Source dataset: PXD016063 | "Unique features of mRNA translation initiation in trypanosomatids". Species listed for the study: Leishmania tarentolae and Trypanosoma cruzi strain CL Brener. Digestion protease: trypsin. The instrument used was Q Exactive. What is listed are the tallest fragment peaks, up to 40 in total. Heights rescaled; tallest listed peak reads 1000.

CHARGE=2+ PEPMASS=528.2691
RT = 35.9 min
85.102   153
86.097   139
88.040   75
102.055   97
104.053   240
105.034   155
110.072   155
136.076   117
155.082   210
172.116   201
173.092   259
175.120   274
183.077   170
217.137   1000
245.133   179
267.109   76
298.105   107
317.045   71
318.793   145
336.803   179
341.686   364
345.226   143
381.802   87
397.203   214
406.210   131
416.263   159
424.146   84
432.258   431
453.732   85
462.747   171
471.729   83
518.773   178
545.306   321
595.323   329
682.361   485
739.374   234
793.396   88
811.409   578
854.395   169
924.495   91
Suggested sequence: MIEHEQLR, probability 0.99
Monoisotopic mass: 1054.5230 Da
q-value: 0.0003
Neutral mass: 1054.524 Da
Residues the ladder does not order: Q6-L7
Fragment assignments: 175.120 is y1 | 416.263 is y3 | 545.306 is y4 | 682.361 is y5 | 341.686 is y5(2+) | 811.409 is y6 | 406.210 is y6(2+) | 924.495 is y7 | 462.747 is y7(2+) | 245.133 is b2 | 793.396 is y6-18 | 397.203 is y6-18(2+) | 217.137 is a2 | 267.109 is internal-EH | 86.097 is imm L/I | 102.055 is imm E | 104.053 is imm M | 110.072 is imm H
Apparently also in the isolation window: EADGSYSAVR (2+, m/z 527.74): 345.226 is y3 | 432.258 is y4 | 595.323 is y5 | 739.374 is y7